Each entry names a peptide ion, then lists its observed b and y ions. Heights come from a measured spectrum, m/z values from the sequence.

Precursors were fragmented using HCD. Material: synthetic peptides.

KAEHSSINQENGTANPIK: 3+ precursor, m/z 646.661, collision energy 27
1185.586   6 (y11); 1124.533   6 (b10); 1071.543   8 (y10); 995.490   10 (b9);
943.484   41 (y9); 905.440   4 (y17++); 896.435   6 (b17++); 867.432   24 (b8);
839.893   2 (b16++); 814.442   100 (y8); 805.400   6 (y15++); 791.366   24 (b15++);
753.389   31 (b7); 734.345   6 (b14++); 700.399   55 (y7); 698.826   6 (b13++);
693.355   2 (y13++); 648.302   12 (b12++); 643.377   16 (y6); 640.305   14 (b6);
619.792   35 (b11++); 593.297   14 (y11++); 562.770   78 (b10++); 553.273   6 (b5);
542.330   18 (y5); 536.275   10 (y10++); 498.249   63 (b9++); 471.293   10 (y4);
466.241   14 (b4); 434.220   25 (b8++); 407.725   4 (y8++); 377.198   6 (b7++);
357.250   31 (y3); 329.182   6 (b3); 320.656   6 (b6++); 147.113   16 (y1)

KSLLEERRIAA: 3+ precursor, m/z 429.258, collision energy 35
579.336   100 (y10++); 571.345   1 (b5); 535.819   18 (y9++); 479.277   6 (y8++);
430.277   1 (y4); 428.748   39 (b7++); 422.735   1 (y7++); 358.214   16 (y6++);
293.693   7 (y5++); 161.092   2 (y2)

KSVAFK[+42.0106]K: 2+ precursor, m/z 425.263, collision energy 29
721.424   100 (y6); 703.414   12 (b6); 634.392   37 (y5); 535.324   38 (y4);
533.308   7 (b5); 464.287   30 (y3); 317.218   36 (y2); 216.134   4 (b2);
147.113   21 (y1)

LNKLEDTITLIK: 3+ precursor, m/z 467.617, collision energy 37
1045.614   16 (y9); 1028.562   4 (b9); 932.530   18 (y8); 814.430   11 (b7);
803.487   12 (y7); 713.383   8 (b6); 688.460   12 (y6); 644.380   2 (y11++);
598.356   11 (b5); 587.413   21 (y5); 474.329   99 (y4); 469.313   16 (b4);
407.719   1 (b7++); 373.281   33 (y3); 356.229   32 (b3); 260.197   100 (y2);
237.668   2 (y4++); 228.134   13 (b2); 187.144   68 (y3++); 147.113   94 (y1)

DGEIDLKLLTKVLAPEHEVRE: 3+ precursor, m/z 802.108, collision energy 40
1306.711   5 (y11); 1178.616   14 (y10); 1079.548   41 (y9); 997.556   7 (b9);
966.464   40 (y8); 895.427   100 (y7); 884.472   14 (b8); 798.374   14 (y6);
771.388   5 (b7); 669.331   46 (y5); 643.293   12 (b6); 532.273   14 (y4);
530.209   20 (b5); 483.736   4 (y8++); 448.217   25 (y7++); 415.182   15 (b4);
403.230   30 (y3); 335.169   17 (y5++); 304.162   9 (y2); 302.098   84 (b3);
173.056   28 (b2); 148.060   32 (y1)